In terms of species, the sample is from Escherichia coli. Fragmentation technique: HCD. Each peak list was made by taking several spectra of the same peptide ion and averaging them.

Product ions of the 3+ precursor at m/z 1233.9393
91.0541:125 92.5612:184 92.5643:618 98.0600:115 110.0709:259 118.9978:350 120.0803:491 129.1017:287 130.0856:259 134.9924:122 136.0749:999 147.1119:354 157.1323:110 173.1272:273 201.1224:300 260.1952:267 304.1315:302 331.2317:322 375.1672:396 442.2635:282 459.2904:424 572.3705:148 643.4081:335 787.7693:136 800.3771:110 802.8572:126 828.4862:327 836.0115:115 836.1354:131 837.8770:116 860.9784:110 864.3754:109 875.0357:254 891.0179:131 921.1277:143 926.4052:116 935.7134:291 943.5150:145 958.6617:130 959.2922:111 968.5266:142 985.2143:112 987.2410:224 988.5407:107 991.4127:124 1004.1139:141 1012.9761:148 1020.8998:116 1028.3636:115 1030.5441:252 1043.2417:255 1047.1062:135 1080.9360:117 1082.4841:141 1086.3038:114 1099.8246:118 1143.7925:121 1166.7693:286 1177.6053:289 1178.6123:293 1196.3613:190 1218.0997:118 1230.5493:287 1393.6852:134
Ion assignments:
147.1119,y1 +K
260.1952,y2 +L
331.2317,y3 +A
459.2904,y4 +Q
572.3705,y5 +L
643.4081,y6 +A
828.4862,y8 +GQ
943.5150,y9 +D
1030.5441,y10 +S
1177.6053,y11 +F
1393.6852,y13 +SE
201.1224,b2 +SL
304.1315,b3 +C
375.1672,b4 +A
837.8770,b17^2
129.1017,y1-18
130.0856,y1-17
442.2635,y4-17
173.1272,a2
110.0709,imm(H)
120.0803,imm(F)
136.0749,imm(Y)
1178.6123,y11 13C
Peptide: SLCAFGGLDAVTHAMEAYVSVLASEFSDGQALQALK, probability 90%
Modified residues: none